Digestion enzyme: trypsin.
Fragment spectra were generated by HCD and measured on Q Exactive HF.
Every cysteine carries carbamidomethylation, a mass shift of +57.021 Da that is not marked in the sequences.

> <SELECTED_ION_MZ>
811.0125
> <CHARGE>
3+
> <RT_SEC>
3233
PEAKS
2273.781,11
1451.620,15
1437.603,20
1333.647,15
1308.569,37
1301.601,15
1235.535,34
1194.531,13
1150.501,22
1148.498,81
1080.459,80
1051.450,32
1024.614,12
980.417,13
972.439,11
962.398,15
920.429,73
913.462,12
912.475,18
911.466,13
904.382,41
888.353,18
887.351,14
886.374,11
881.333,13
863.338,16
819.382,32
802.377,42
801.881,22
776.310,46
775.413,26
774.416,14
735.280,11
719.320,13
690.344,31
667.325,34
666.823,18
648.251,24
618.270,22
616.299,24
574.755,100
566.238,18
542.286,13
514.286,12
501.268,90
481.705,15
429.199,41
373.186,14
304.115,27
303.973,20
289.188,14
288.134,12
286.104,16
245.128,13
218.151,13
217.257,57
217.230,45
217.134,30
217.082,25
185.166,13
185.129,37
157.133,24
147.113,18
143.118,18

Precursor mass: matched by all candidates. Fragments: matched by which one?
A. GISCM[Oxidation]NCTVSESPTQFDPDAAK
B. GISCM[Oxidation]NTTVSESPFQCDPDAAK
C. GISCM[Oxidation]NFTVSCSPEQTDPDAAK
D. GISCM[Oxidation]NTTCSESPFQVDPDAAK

B (GISCM[Oxidation]NTTVSESPFQCDPDAAK). Matched b and y ions by option: 5 for A, 15 for B, 5 for C and 6 for D.

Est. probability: 99%
Explained peaks: 143.118 a2; 147.113 y1; 218.151 y2; 286.104 internal SES-H2O; 289.188 y3; 304.115 internal SES; 373.186 internal PFQ; 501.268 y5; 566.238 y10-NH3 2+; 574.755 y10 2+; 616.299 y6; 618.270 y11 2+; 776.310 y7; 863.338 b8-H2O; 881.333 b8; 886.374 y8-H2O; 887.351 y8-NH3; 904.382 y8; 962.398 b9-H2O; 980.417 b9; 1051.450 y9; 1148.498 y10; 1235.535 y11; 1451.620 y13